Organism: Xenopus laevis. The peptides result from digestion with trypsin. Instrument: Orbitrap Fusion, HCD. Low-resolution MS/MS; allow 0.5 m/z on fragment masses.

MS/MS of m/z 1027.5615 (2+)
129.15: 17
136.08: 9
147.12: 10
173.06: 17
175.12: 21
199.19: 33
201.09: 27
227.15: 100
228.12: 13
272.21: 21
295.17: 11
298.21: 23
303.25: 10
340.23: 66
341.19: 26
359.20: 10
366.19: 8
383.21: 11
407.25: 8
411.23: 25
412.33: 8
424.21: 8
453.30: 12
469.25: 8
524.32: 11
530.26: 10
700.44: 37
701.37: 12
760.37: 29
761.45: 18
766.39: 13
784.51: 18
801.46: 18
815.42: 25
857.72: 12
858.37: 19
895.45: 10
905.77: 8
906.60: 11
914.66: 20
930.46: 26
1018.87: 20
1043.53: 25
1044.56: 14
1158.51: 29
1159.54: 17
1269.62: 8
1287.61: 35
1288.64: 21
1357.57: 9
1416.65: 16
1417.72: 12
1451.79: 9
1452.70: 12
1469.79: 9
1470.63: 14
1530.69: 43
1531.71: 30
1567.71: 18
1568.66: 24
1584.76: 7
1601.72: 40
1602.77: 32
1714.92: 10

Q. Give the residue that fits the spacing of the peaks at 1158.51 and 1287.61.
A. The spacing of 129.10 matches glutamate (E), whose residue mass is 129.04.

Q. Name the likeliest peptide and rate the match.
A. LLLLANEEDLDDGLNLKR, near certain

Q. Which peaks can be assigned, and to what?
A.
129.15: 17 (?)
136.08: 9 (?)
147.12: 10 (?)
173.06: 17 (?)
175.12: 21 (y1)
199.19: 33 (a2)
201.09: 27 (?)
227.15: 100 (b2)
228.12: 13 (?)
272.21: 21 (?)
295.17: 11 (?)
298.21: 23 (?)
303.25: 10 (y2)
340.23: 66 (b3)
341.19: 26 (?)
359.20: 10 (?)
366.19: 8 (?)
383.21: 11 (?)
407.25: 8 (?)
411.23: 25 (?)
412.33: 8 (?)
424.21: 8 (?)
453.30: 12 (b4)
469.25: 8 (?)
524.32: 11 (b5)
530.26: 10 (y4)
700.44: 37 (y6)
701.37: 12 (y6 iso1)
760.37: 29 (?)
761.45: 18 (?)
766.39: 13 (?)
784.51: 18 (?)
801.46: 18 (y14++)
815.42: 25 (y7)
857.72: 12 (?)
858.37: 19 (y15++)
895.45: 10 (?)
905.77: 8 (?)
906.60: 11 (?)
914.66: 20 (y16++)
930.46: 26 (y8)
1018.87: 20 (?)
1043.53: 25 (y9)
1044.56: 14 (y9 iso1)
1158.51: 29 (y10)
1159.54: 17 (y10 iso1)
1269.62: 8 (y11-H2O)
1287.61: 35 (y11)
1288.64: 21 (y11 iso1)
1357.57: 9 (?)
1416.65: 16 (y12)
1417.72: 12 (y12 iso1)
1451.79: 9 (?)
1452.70: 12 (?)
1469.79: 9 (?)
1470.63: 14 (?)
1530.69: 43 (y13)
1531.71: 30 (y13 iso1)
1567.71: 18 (?)
1568.66: 24 (?)
1584.76: 7 (y14-NH3)
1601.72: 40 (y14)
1602.77: 32 (y14 iso1)
1714.92: 10 (y15)

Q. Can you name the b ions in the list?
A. b2, b3, b4 and b5.

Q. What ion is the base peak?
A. Assignment for m/z 227.15: b2, i.e. the first 2 residues (LL), charge 1+.

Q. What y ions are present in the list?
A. y1, y2, y4, y6, y7, y8, y9, y10, y11, y12, y13, y14, y15 and y16.